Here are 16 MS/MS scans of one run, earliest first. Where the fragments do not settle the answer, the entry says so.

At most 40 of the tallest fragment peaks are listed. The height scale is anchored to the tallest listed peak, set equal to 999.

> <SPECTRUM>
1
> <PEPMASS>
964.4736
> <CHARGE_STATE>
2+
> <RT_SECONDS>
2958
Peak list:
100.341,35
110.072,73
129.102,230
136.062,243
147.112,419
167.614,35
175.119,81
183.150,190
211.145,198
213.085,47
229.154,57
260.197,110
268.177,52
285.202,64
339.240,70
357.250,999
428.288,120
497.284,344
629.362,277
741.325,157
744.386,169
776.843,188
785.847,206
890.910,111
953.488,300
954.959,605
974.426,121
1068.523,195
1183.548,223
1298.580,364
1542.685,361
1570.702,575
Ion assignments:
y1 +K: 147.112
y2 +L: 260.197
y3 +P: 357.250
y4 +A: 428.288
y7 +GGS: 629.362
y8 +D: 744.386
y10 +DD: 974.426
b2 +RK: 285.202
b4 +PD: 497.284
b8: 953.488
b9 +D: 1068.523
b10 +D: 1183.548
b11 +D: 1298.580
b15: 1570.702
b15 2+: 785.847
b17 2+ +PL: 890.910
y1-H2O: 129.102
y3-H2O: 339.240
b2-NH3: 268.177
b14-H2O 2+: 741.325
b15-H2O 2+: 776.843
parent-H2O 2+: 954.959
int. PL-CO: 183.150
int. PL: 211.145
int. PD: 213.085
Best match: RKPDEVLDDDDGGSAPLK picked at isotope +1
Probability correct: 0.99

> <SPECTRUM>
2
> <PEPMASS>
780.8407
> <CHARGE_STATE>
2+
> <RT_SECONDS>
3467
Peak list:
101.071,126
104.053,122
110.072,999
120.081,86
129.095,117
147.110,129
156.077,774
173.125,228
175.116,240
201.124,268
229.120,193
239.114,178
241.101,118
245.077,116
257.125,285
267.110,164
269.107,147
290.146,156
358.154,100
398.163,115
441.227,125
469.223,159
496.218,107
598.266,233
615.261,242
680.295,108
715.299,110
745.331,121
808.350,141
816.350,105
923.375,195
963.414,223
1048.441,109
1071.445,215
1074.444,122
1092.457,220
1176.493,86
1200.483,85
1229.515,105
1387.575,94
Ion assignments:
y1 +H: 156.077
y2 +T: 257.125
y6: 715.299
y6 2+: 358.154
y7 +T: 816.350
y8 +F: 963.414
y9 +E: 1092.457
y10 +H: 1229.515
y10 2+: 615.261
b2 +SL: 201.124
b4 +MH: 469.223
b5 +E: 598.266
b6 +F: 745.331
b9 +TSD: 1048.441
b10 +Q: 1176.493
y2-H2O: 239.114
y4-NH3: 496.218
y9-H2O: 1074.444
a4: 441.227
int. HE: 267.110
int. MH: 269.107
imm Q: 101.071
imm M: 104.053
imm H: 110.072
imm F: 120.081
Best match: SLMHEFTSDQQTH
Probability correct: 0.99

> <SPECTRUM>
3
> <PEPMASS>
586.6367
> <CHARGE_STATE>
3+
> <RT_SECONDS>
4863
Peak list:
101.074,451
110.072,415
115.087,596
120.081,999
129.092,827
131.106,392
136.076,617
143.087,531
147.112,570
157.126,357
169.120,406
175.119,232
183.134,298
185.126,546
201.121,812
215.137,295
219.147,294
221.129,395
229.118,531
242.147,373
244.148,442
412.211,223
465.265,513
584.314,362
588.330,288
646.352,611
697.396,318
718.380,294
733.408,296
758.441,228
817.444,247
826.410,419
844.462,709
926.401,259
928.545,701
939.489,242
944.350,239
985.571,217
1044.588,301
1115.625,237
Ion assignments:
y1 +K: 147.112
y6: 584.314
y7 +L: 697.396
y8 +F: 844.462
y10 +SL: 1044.588
y11 +A: 1115.625
y2-NH3: 201.121
a2: 115.087
imm H: 110.072
imm F: 120.081
Best match: AAGAGNEAASLFLATHGAK picked at isotope +1
Probability correct: 0.85

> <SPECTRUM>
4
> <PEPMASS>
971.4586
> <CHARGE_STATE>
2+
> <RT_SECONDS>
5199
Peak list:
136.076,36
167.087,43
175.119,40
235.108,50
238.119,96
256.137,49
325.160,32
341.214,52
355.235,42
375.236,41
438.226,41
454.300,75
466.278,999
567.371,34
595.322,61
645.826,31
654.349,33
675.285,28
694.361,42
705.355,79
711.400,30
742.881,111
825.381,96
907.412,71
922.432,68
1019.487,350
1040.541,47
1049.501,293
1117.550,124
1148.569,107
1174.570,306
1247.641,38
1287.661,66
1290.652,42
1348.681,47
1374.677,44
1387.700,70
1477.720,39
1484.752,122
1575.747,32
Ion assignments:
y1 +R: 175.119
y3 +IS: 375.236
y7: 705.355
y9 +SD: 907.412
y11 +PI: 1117.550
y12 +G: 1174.570
y13 +I: 1287.661
y14 +S: 1374.677
b2 +YA: 235.108
imm Y: 136.076
Best match: YAMSNSIGPISDGSADISR picked at isotope +1
Probability correct: 0.99

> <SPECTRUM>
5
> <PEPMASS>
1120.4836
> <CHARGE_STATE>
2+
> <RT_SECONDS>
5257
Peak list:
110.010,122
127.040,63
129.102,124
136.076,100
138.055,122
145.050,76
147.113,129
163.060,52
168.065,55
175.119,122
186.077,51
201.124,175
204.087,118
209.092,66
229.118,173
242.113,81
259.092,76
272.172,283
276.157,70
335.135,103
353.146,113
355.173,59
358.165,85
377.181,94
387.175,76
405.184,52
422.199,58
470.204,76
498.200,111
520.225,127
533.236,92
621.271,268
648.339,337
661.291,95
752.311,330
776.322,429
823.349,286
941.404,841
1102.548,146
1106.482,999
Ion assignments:
y1 +K: 147.113
y2 +E: 276.157
y4 +DE: 520.225
y5 +T: 621.271
y6 +M: 752.311
y7 +A: 823.349
y9 +PW: 1106.482
y16 2+: 941.404
b2 +VE: 229.118
b3 +E: 358.165
y1-H2O: 129.102
a2: 201.124
int. PGS: 242.113
int. EE: 259.092
int. PWA: 355.173
int. DPWA: 470.204
int. PGSYQ: 533.236
int. PGSYQQ: 661.291
imm Y: 136.076
Best match: VEEPGSYQQDPWAMTDEEK picked at isotope +1
Probability correct: 0.99

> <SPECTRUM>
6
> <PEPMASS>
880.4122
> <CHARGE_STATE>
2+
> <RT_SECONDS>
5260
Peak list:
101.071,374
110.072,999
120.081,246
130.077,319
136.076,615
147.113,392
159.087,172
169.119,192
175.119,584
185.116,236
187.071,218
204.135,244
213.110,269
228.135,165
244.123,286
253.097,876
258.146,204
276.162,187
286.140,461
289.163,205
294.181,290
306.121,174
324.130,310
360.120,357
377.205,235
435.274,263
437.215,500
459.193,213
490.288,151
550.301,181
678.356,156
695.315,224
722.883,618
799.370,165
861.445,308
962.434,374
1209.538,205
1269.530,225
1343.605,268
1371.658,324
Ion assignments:
y1 +K: 147.113
y3 +TE: 377.205
y4 +I: 490.288
y7 +QQD: 861.445
y10 +QC(mmts)A: 1209.538
b2 +HD: 253.097
b3 +A: 324.130
b4 +L: 437.215
b5 +L: 550.301
b6 +Q: 678.356
b11: 1269.530
y2-H2O: 258.146
b3-H2O: 306.121
imm Q: 101.071
imm H: 110.072
Best match: HDALLQC(mmts)AQQDITEK picked at isotope +1
Probability correct: 0.99

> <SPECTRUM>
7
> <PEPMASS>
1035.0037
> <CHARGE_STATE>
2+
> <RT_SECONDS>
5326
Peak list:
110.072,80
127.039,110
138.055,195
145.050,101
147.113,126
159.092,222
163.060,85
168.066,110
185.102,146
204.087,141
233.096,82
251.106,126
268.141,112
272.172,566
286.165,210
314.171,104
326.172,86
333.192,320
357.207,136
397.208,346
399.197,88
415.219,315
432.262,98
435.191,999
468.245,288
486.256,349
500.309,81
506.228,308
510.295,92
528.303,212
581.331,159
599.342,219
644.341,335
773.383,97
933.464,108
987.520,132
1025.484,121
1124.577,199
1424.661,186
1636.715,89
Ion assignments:
y1 +K: 147.113
y2 +W: 333.192
y3 +V: 432.262
y5 +PD: 644.341
y6 +E: 773.383
y8 +TL: 987.520
y9 +H: 1124.577
y16 2+: 933.464
b13: 1424.661
imm H: 110.072
imm W: 159.092
Best match: SDLGTQENVHTLEPDVWK picked at isotope +1
Probability correct: 0.90

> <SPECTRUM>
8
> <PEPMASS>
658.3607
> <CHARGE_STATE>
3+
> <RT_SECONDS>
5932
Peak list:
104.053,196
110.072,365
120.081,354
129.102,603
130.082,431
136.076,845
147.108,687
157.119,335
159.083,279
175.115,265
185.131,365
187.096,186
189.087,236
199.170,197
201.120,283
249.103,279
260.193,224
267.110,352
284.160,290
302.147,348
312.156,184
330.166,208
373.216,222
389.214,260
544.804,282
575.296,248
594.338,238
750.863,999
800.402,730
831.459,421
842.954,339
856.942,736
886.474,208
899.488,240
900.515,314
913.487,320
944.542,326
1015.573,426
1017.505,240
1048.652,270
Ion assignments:
y2 +LK: 260.193
b5: 575.296
b13 2+: 750.863
b14 2+ +V: 800.402
b15 2+ +I: 856.942
b16 2+ +L: 913.487
y1-H2O: 129.102
y16-H2O 2+: 899.488
int. PDV: 312.156
imm M: 104.053
imm F: 120.081
Best match: RGDVFIPMESRPDVILK picked at isotope +1
Probability correct: 0.80

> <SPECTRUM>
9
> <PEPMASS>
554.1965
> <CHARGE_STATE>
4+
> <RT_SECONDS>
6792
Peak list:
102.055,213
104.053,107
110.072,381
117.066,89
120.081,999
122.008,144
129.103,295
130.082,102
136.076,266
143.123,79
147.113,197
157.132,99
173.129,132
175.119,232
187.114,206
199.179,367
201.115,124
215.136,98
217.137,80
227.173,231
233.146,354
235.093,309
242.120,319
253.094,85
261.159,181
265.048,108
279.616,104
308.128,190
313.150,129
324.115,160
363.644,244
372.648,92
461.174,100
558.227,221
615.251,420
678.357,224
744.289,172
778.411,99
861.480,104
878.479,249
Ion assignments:
y1 +R: 175.119
y2 +C(mmts): 324.115
y3 +H: 461.174
y4 +P: 558.227
y4 2+: 279.616
y5 +G: 615.251
y5 2+: 308.128
y6 +E: 744.289
y6 2+: 372.648
y6-H2O 2+: 363.644
a2: 235.093
int. HD: 253.094
imm E: 102.055
imm H: 110.072
imm F: 120.081
Best match: LC(mmts)N(deam)GLHDC(mmts)FDGSDEGPHC(mmts)R
Probability correct: 0.90

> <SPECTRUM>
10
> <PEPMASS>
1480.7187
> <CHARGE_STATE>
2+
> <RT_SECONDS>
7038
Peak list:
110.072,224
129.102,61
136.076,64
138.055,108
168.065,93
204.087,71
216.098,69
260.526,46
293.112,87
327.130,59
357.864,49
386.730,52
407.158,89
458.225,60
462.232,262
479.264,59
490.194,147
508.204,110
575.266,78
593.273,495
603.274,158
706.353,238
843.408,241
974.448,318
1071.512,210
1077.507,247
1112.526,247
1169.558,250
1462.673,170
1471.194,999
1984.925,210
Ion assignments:
y4: 462.232
y5 +M: 593.273
y6 +I: 706.353
y7 +H: 843.408
y8 +M: 974.448
y18 2+: 1077.507
y20 2+ +LA: 1169.558
b2 +YE: 293.112
b3 +N: 407.158
b4 +T: 508.204
b9: 1071.512
b17: 1984.925
y1-H2O: 129.102
y5-H2O: 575.266
b4-H2O: 490.194
b5-H2O: 603.274
parent-NH3 2+: 1471.194
int. NT: 216.098
int. ENTI: 458.225
imm H: 110.072
imm Y: 136.076
Best match: YENTILAHENTIQQLTDMHIMNSNK picked at isotope +2
Probability correct: 0.90

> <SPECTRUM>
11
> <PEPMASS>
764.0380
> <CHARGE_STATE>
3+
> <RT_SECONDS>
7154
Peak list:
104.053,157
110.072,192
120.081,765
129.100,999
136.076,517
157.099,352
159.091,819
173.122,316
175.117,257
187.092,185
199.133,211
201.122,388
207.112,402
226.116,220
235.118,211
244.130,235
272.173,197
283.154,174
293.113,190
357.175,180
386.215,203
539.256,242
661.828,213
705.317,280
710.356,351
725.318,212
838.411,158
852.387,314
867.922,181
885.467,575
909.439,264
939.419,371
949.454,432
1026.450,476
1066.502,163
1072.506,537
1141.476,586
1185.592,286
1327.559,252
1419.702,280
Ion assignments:
y1 +R: 175.117
y4 +NSY: 539.256
y6 +AD: 725.318
y7 +I: 838.411
y8 +A: 909.439
y9 +Y: 1072.506
y10 +L: 1185.592
y11 2+ +H: 661.828
y12 +P: 1419.702
y12 2+: 710.356
y15 2+ +EVS: 867.922
y16 2+ +Y: 949.454
y18 2+ +SF: 1066.502
b2 +GV: 157.099
b3 +S: 244.130
b3-H2O: 226.116
a2: 129.100
int. PH: 235.118
int. YE: 293.113
imm H: 110.072
imm F: 120.081
imm Y: 136.076
Best match: GVSFYEVSPHLYAIADNSYR picked at isotope +2
Probability correct: 0.99

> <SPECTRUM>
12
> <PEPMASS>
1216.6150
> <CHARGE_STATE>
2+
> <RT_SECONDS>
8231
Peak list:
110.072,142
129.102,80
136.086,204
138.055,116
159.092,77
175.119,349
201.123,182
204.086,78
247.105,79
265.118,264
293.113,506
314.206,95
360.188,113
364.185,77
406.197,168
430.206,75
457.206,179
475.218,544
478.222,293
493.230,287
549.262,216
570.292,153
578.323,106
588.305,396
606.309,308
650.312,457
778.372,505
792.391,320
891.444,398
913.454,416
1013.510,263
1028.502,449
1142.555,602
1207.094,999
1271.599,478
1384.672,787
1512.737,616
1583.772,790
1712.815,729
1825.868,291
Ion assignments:
y1 +R: 175.119
y4 +SSE: 478.222
y5 +A: 549.262
y6 +T: 650.312
y7 +Q: 778.372
y8 +L: 891.444
y9 +H: 1028.502
y10 +N: 1142.555
y11 +E: 1271.599
y12 +L: 1384.672
y13 +Q: 1512.737
y14 +A: 1583.772
y14 2+: 792.391
y15 +E: 1712.815
y16 2+ +L: 913.454
y18 2+ +SL: 1013.510
b2 +EY: 293.113
b3 +I: 406.197
b4 +S: 493.230
b5 +L: 606.309
b4-H2O: 475.218
b5-H2O: 588.305
a2: 265.118
parent-H2O 2+: 1207.094
int. IS: 201.123
int. ISL: 314.206
int. YIS: 364.185
imm H: 110.072
Best match: EYISLLEAQLENHLQTASSER picked at isotope +1
Probability correct: 0.99

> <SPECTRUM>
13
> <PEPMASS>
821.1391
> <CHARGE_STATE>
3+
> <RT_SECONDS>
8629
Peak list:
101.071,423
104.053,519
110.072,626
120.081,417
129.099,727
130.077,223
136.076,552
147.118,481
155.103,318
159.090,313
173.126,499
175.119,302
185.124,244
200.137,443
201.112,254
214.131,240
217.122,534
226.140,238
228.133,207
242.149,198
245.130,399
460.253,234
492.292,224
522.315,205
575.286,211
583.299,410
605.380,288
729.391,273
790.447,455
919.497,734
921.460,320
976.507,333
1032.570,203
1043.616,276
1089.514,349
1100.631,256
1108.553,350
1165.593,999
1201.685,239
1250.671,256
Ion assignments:
y9: 1043.616
y9 2+: 522.315
y10 +G: 1100.631
y11 +T: 1201.685
b2 +AI: 185.124
b5 +VHA: 492.292
b6 +I: 605.380
b8 +GQ: 790.447
b9 +E: 919.497
b9 2+: 460.253
b10 +L: 1032.570
y2-H2O: 200.137
int. AIG: 242.149
imm Q: 101.071
imm H: 110.072
imm F: 120.081
Best match: AIVHAIGQELQVTGPFNLQLIAK picked at isotope +1
Probability correct: 0.90

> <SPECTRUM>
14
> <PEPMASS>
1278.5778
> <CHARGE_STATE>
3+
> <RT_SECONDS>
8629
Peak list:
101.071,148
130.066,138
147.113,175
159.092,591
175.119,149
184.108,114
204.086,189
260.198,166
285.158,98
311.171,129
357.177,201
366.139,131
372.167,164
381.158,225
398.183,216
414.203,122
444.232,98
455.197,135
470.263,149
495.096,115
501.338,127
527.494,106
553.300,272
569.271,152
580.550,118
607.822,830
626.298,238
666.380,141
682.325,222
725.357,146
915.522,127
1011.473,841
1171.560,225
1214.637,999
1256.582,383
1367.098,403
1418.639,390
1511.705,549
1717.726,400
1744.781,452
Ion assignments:
y1 +K: 147.113
y2 +L: 260.198
y4 +LQ: 501.338
y7 +REE: 915.522
y10 +PSD: 1214.637
y10 2+: 607.822
b3 +NPW: 398.183
b4 +G: 455.197
b6 +QV: 682.325
b3-NH3: 381.158
a2: 184.108
int. GQV: 285.158
int. QVE: 357.177
int. WGQ: 372.167
imm Q: 101.071
imm W: 159.092
Best match: NPWGQVEWTGAWSDGSSEWDNIDPSDREELQLK picked at isotope +2
Probability correct: 0.45
Runners-up: NPWGQVEWTGAWSDGSSEWDN(deam)IDPSDREELQLK picked at isotope +1 (confidence 0.40)
Either deamidation, or the instrument picked a heavier isotope.

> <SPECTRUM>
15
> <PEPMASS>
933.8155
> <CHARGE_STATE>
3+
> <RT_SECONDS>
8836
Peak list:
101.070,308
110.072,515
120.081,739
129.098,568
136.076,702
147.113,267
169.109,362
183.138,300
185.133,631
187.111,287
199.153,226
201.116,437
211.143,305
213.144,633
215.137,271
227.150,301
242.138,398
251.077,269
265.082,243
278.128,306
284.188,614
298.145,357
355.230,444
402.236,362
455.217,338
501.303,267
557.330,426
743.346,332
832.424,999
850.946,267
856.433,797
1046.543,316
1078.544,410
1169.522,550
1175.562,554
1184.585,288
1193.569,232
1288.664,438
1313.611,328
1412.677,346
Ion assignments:
y1 +K: 147.113
y7: 832.424
y9 +TL: 1046.543
y11 +LE: 1288.664
b6: 743.346
b7 +I: 856.433
imm Q: 101.070
imm H: 110.072
imm Y: 136.076
Best match: YNSQHIIPLEDVTLETLPDTLQMK picked at isotope +1
Probability correct: 0.85

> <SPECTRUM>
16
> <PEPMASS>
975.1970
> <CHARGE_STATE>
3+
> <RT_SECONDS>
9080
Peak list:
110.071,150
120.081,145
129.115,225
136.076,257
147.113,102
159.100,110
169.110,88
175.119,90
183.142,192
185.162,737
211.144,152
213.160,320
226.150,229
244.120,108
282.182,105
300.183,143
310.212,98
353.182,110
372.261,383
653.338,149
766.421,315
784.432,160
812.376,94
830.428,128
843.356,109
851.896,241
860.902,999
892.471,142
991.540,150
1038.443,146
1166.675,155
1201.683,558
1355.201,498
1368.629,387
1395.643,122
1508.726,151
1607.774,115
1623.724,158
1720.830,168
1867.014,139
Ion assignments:
y1 +K: 147.113
y3 +PK: 372.261
y7: 892.471
y8 +V: 991.540
y10 +PL: 1201.683
y23 2+: 1355.201
b2 +IV: 213.160
b13: 1508.726
b3-H2O: 282.182
a2: 185.162
int. PL: 211.144
int. VLP: 310.212
imm H: 110.071
imm F: 120.081
imm Y: 136.076
Best match: IVSLDENFHPLNEVLPLVYIEDPKK picked at isotope +2
Probability correct: 0.90

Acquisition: Organism of origin: Gallus gallus. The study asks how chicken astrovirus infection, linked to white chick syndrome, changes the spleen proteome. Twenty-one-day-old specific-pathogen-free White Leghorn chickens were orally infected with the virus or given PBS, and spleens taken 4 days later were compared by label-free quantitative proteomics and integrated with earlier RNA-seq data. Conditions of this sample: strain: specific-pathogen-free White Leghorn; material: spleen; time: 4 days post-infection. Proteins were digested with trypsin. Analysis was carried out on Q Exactive.